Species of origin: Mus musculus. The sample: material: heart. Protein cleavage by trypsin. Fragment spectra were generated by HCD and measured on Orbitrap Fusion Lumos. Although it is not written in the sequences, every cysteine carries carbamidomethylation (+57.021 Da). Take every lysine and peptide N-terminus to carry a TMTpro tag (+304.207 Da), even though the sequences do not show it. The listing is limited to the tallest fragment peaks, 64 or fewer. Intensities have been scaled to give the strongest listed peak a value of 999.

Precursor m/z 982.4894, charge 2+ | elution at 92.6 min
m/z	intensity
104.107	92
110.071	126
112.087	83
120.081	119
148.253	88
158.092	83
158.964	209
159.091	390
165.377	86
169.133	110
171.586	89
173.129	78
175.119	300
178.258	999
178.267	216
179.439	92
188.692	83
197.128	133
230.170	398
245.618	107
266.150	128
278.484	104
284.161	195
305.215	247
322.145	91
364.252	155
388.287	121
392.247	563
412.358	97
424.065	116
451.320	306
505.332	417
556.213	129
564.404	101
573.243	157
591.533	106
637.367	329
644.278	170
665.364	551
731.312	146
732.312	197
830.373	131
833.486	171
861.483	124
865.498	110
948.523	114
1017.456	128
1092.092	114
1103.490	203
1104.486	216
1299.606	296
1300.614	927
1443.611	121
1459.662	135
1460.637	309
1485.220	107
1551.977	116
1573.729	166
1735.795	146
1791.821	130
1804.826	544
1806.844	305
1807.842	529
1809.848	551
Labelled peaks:
175.12 → y1 +R
573.24 → y4 +WD[-18.0106]D
644.28 → y5 +A
731.31 → y6 +S
830.37 → y7 +V
1103.49 → y9 +SW
1299.61 → y11 +PV
1459.66 → y12 +C
392.25 → b1 +S
505.33 → b2 +L
665.36 → b3 +C
861.48 → b5 +PV
948.52 → b6 +S
158.09 → y1-NH3
556.21 → y4-NH3
364.25 → a1
637.37 → a3
833.49 → a5
266.15 → int. PVS-H2O
284.16 → int. PVS
112.09 → imm(R-NH3)
159.09 → imm(W)
305.22 → intact tag
1104.49 → y9 13C
Best hit: SLCPVSWVSAWD[-18.0106]DR (confidence 45%); or SLCPVSWVSAWDD[-18.0106]R (confidence 45%)
Organism: Mus musculus
Neutral mass: 1962.964 Da